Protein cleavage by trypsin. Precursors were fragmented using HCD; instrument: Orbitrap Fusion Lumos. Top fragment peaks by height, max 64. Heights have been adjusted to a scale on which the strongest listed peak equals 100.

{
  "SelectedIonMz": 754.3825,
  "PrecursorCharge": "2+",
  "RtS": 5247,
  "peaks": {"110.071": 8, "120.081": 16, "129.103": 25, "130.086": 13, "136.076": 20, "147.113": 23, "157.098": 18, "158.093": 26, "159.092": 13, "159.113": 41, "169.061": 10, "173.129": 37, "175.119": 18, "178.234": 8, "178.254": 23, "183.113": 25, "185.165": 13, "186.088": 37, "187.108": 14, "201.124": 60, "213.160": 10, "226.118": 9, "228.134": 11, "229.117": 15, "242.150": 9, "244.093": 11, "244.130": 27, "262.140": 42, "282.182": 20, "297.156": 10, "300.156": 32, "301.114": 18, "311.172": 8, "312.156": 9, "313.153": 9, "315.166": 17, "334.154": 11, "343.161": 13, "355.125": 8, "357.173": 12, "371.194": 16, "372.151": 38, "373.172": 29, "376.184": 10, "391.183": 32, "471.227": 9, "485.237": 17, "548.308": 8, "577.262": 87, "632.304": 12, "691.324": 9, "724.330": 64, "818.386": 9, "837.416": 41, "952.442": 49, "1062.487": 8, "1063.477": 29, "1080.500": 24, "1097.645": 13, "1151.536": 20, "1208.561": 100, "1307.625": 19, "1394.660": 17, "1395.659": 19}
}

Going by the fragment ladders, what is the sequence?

At charge 2+, a precursor m/z of 754.3825 gives a neutral mass of 1506.750 Da.

Reading the y ions from the C-terminus, with water plus a proton (19.018) as the start:
y1 147.113: +128.095 = K
y2 262.140: +115.027 = D
y3 391.183: +129.043 = E
y4 577.262: +186.079 = W
y5 724.330: +147.068 = F
y6 837.416: +113.086 = L/I
y7 952.442: +115.026 = D
y8 1080.500: +128.058 = Q
y9 1151.536: +71.036 = A
y10 1208.561: +57.025 = G
y11 1307.625: +99.064 = V
y12 1394.660: +87.035 = S
Last y -> MH+ (whole peptide): 113.10 = L/I

Match = ISVGAQDLFWEDK, mass (calc.) = 1506.735 Da. The masses do not tell L from I, so that choice is not read from the ladders.

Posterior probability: 90%
Peak assignments:
  147.113 y1
  262.140 y2
  391.183 y3
  577.262 y4
  724.330 y5
  837.416 y6
  952.442 y7
  1080.500 y8
  1151.536 y9
  1208.561 y10
  1307.625 y11
  1394.660 y12
  201.124 b2
  129.103 y1-H2O
  130.086 y1-NH3
  244.130 y2-H2O
  373.172 y3-H2O
  1062.487 y8-H2O
  1063.477 y8-NH3
  183.113 b2-H2O
  282.182 b3-H2O
  173.129 a2
  157.098 internal VG
  159.113 internal SV-CO
  187.108 internal SV
  228.134 internal VGA
  229.117 internal DL
  244.093 internal QD
  315.166 internal SVGA
  334.154 internal FW
  372.151 internal GAQD
  376.184 internal DLF
  120.081 immonium F
  159.092 immonium W
  1395.659 y12 iso1